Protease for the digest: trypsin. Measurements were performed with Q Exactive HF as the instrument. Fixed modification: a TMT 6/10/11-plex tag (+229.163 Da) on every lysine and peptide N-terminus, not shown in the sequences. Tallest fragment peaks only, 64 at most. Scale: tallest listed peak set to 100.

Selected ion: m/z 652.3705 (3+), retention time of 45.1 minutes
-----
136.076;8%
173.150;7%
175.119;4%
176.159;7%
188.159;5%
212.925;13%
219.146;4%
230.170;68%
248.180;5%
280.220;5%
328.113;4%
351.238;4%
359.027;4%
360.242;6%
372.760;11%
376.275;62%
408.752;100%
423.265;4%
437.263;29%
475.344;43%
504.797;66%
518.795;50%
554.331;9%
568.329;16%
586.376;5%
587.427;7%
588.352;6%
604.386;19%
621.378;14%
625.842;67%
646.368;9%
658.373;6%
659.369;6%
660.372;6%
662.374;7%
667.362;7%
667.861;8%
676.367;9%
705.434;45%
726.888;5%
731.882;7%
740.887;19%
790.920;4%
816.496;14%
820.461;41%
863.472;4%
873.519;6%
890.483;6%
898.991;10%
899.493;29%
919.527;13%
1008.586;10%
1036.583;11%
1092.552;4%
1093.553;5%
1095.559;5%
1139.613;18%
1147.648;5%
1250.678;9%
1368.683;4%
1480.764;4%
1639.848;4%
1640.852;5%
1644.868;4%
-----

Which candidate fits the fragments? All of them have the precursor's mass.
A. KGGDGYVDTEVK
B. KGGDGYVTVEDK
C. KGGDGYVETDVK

A - KGGDGYVDTEVK.

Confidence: 99%
Fragment ions: 136.076 is imm(Y); 230.170 is cleaved tag; 351.238 is b3++; 376.275 is y1; 408.752 is b4++; 437.263 is b5++; 475.344 is y2; 518.795 is b6++; 568.329 is b7++; 586.376 is y3-H2O; 587.427 is b1; 604.386 is y3; 625.842 is b8++; 646.368 is precursor-H2O+++; 667.362 is b9-H2O++; 667.861 is b9-H2O++ M+1; 676.367 is b9++; 705.434 is y4; 731.882 is b10-H2O++; 740.887 is b10++; 816.496 is b4; 820.461 is y5; 873.519 is b5; 919.527 is y6; 1008.586 is a6; 1036.583 is b6; 1139.613 is y8; 1250.678 is b8; 1368.683 is y11; 1480.764 is b10